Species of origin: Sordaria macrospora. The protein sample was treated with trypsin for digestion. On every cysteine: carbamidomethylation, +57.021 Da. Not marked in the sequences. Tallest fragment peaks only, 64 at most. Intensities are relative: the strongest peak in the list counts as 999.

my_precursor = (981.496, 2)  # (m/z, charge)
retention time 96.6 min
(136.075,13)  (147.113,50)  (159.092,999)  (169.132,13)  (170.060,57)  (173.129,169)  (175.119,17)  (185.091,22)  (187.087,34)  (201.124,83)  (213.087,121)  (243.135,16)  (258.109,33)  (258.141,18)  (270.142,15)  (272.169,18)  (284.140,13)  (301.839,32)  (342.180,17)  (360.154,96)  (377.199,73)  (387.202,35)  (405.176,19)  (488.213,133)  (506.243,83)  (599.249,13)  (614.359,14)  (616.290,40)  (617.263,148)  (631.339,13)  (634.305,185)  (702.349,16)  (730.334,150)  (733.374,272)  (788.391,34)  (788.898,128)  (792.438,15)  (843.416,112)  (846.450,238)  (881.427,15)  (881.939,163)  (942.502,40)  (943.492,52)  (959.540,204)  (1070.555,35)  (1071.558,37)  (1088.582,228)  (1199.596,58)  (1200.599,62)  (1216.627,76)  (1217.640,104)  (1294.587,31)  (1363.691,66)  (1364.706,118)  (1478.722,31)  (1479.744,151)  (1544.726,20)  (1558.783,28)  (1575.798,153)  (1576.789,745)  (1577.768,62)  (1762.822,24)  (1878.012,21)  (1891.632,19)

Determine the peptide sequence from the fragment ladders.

Precursor neutral mass is 1960.977 Da (m/z 981.496, charge state 2+).

y ions, from the C-terminus, starting at water plus a proton (19.018):
y1 147.113: +128.095 = K
y3 377.199: +230.086 = a mass that would fit E + T
y4 506.243: +129.044 = E
y5 634.305: +128.062 = Q
y6 733.374: +99.069 = V
y7 846.450: +113.076 = L/I
y8 959.540: +113.090 = L/I
y9 1088.582: +129.042 = E
y10 1216.627: +128.045 = Q
y11 1363.691: +147.064 = F
y12 1478.722: +115.031 = D
Interval from the last y ion to the full peptide (MH+): 483.26 = residues not identified by this step

b ladder as read from the N-terminus, with a proton (1.007) as the base:
b2 201.124: +200.117 = a mass that would fit L/I + S, or T + V
b3 387.202: +186.078 = W

Across the two ladders, b 387.202 to the complement of y 1478.722: 97.07 = P

So far the sequence reads {200.117}WPDFQELLVQE{230.086}K, with masses in place of the unread parts. Each L may be isoleucine.

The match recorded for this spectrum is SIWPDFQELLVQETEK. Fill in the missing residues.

200.117 = SI (calculated 200.116)
230.086 = TE (calculated 230.090)
The peptide's calculated mass is 1960.978 Da.

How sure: 99%
Labelled peaks:
ion	m/z
y1	147.11
Imm-W	159.09
a2	173.13
int PD-CO	185.09
b2	201.12
int PD	213.09
int EL	243.14
int QE	258.11
y2-H2O	258.14
int WP	284.14
int PDF	360.15
y3	377.20
b3	387.20
int FQE	405.18
int PDFQ	488.21
y4	506.24
y5-H2O	616.29
y5	634.31
int PDFQEL	730.33
y6	733.37
y13²⁺	788.39
y7	846.45
y14²⁺	881.43
y8-NH3	942.50
y8	959.54
y9-H2O	1070.56
y9-NH3	1071.56
y9	1088.58
y10-NH3	1199.60
y10-NH3 isotope	1200.60
y10	1216.63
y10 isotope	1217.64
y11	1363.69
y12	1478.72
y13-NH3	1558.78
y13	1575.80